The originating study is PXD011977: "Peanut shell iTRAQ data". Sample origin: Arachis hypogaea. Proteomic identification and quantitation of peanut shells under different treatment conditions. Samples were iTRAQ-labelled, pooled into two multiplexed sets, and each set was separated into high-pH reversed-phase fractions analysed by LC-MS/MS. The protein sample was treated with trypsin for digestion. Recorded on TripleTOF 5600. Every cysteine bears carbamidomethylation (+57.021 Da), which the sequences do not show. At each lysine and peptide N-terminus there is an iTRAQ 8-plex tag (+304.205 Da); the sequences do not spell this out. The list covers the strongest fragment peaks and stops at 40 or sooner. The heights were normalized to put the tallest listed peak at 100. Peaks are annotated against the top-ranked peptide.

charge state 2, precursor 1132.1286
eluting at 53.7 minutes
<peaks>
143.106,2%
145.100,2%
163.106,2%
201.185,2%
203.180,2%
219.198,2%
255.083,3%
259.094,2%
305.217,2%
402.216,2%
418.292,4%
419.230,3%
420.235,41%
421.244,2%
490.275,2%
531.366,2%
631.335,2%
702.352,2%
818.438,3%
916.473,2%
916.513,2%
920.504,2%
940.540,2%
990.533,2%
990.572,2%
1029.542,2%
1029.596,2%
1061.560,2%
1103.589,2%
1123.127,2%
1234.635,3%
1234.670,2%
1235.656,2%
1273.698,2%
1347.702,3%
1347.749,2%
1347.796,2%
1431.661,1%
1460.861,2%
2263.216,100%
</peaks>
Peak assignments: 402.22 [y3-17], 420.24 [b1], 490.28 [y4], 631.34 [b3], 818.44 [y8], 916.51 [b6], 990.53 [y10], 1029.60 [b7], 1123.13 [precursor-18^2+], 1234.67 [y12], 1273.70 [b9], 1347.75 [y13]
Sequence: DPNATIIMLATGTGIAPFR (confidence 0.90)
Modified residues: only the fixed ones
Theoretical neutral mass: 2262.2349 Da
Share of listed intensity explained: 29%
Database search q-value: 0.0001
Source protein: Ferredoxin--NADP reductase, chloroplastic (Ahy_Scaffold1g107112, A0A444WUG6)
Protein's organism: Arachis hypogaea
Observed mass: 2262.243 Da